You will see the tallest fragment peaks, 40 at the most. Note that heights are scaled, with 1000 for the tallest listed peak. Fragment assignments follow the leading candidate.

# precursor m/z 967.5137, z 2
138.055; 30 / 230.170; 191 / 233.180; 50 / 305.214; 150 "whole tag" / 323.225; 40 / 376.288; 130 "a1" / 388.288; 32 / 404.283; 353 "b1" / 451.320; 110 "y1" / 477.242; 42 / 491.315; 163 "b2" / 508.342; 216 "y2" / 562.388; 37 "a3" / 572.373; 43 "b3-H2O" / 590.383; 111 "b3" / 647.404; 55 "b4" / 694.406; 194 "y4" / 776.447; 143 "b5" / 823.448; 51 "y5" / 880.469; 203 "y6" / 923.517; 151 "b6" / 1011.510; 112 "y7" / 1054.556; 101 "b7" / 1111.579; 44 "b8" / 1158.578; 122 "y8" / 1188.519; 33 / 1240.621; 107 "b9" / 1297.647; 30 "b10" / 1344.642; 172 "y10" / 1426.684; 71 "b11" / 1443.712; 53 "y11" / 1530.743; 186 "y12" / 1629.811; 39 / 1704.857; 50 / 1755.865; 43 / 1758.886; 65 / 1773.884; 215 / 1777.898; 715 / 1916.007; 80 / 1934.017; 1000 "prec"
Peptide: [+304.2071]-VSVGEFMGEGEGK[+304.2071] (near certain, 99%)
Mods: a TMTpro tag on the N-terminus and a TMTpro tag on K13; Chemical formula: C72[13C]14H138N16[15N]4O27S; Theoretical neutral mass: 1933.0112 Da; Explained intensity: 72%; Bonds covered: 12 of 12; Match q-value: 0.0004; Protein: Double-stranded RNA-binding protein Staufen homolog 1 (STAU1, A0A9F3QTH4); Position in protein: 320-332; Taxon: Python bivittatus; Order not fixed by the main ion series: none

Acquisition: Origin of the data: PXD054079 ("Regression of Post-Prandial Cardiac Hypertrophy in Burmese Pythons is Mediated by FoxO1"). Sample organism: Python bivittatus. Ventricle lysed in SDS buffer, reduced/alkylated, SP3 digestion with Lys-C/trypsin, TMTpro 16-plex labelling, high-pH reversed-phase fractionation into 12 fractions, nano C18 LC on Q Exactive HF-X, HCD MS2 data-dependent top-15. Recorded for this sample: material: heart ventricle tissue; mixed: pooled feeding timepoints (TMT multiplex). The protein sample was treated with trypsin for digestion. Spectrometer: Q Exactive HF-X. Fragment peaks have been charge-reduced to 1+ wherever their charge could be determined.